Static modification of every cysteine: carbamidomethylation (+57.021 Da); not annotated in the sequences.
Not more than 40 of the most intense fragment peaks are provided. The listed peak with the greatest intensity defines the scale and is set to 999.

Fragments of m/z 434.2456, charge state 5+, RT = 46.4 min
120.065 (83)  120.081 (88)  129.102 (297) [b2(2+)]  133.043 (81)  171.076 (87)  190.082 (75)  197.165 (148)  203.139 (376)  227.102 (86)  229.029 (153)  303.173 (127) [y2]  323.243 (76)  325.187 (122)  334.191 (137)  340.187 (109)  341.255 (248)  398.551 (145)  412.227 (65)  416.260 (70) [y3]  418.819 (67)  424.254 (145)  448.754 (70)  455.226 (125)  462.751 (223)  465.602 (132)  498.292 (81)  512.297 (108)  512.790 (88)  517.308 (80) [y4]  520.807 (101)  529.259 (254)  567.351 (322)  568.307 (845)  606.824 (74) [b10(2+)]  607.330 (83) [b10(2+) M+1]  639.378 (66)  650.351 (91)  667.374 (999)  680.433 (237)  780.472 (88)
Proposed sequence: KKHLEINPDHPIVETLRQ
Conf.: probable
Next best: nothing close
Modifications: none
Calculated monoisotopic mass: 2166.1909 Da
Error: +0.3 ppm
Bond coverage: 5 of 17
From protein: Heat shock protein HSP 90-beta (HSP90AB1, P08238)
Precursor neutral mass: 2166.192 Da

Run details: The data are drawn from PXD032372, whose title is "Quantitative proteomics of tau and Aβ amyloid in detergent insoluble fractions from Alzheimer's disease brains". Sample origin: Homo sapiens. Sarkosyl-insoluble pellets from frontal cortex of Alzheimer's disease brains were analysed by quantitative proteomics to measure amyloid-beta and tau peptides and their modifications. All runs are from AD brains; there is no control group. Recorded for this sample: material: frontal cortex; clinical group: Alzheimer's disease. Proteins were cut into peptides with Lys-N. Acquired on Orbitrap Eclipse with HCD.